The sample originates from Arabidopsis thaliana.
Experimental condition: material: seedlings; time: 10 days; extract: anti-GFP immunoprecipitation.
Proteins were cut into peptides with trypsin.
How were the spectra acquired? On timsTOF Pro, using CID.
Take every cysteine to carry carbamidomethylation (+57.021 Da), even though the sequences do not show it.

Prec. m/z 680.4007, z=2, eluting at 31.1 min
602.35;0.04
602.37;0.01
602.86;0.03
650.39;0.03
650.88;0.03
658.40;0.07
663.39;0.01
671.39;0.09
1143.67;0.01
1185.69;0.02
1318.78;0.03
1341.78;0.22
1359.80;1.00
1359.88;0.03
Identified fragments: 602.35 (y10 2+); 671.39 (parent-H2O 2+); 1185.69 (b10)
Hits: {"RIFEGEALLRR": "60%", "something unlisted": "40%"}
Observed mass: 1358.787 Da